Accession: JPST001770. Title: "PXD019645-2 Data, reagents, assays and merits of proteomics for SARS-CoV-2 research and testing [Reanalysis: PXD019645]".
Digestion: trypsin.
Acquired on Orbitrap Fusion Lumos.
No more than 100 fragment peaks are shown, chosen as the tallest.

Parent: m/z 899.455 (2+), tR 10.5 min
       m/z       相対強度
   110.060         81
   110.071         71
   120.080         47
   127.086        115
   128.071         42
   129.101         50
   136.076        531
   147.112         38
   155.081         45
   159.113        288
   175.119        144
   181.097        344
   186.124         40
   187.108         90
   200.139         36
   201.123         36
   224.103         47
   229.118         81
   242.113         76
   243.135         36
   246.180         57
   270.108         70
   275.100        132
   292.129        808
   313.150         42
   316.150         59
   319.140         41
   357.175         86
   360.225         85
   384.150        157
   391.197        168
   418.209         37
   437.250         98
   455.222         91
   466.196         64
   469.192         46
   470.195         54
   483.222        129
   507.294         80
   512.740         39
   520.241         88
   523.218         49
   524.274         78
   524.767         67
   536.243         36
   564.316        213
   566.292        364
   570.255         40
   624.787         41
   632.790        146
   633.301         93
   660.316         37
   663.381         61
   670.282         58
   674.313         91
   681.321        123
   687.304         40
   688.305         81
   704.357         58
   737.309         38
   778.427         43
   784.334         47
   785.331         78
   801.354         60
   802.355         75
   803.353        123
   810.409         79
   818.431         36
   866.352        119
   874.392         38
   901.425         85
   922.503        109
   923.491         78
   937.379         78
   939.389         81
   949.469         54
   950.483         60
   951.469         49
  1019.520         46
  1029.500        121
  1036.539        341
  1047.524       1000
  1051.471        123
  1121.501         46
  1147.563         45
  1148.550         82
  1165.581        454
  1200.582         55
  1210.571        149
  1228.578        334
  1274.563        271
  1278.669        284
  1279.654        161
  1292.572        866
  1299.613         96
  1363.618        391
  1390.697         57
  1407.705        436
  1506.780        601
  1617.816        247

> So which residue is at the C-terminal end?
R (arginine).

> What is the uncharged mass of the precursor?
That works out to 1796.895 Da: (m/z − 1.00728) × 2.

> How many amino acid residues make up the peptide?
Residue count: 14.

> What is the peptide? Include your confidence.
YQVELENLKDEYVR (99%)

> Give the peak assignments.
136.076 immonium Y; 175.119 y1; 275.100 b2-NH3; 292.129 b2; 357.175 internal-QVE; 391.197 b3; 437.250 y3; 520.241 b4; 566.292 y4; 681.321 y5; 704.357 y11(2+); 922.503 y7; 1019.520 y8-NH3; 1036.539 y8; 1147.563 y9-H2O; 1148.550 y9-NH3; 1165.581 y9; 1278.669 y10; 1407.705 y11; 1506.780 y12; 1617.816 y13-NH3

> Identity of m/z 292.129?
The peak at m/z 292.129 is assigned to b2, which represents the first 2 residues (YQ), charge 1+.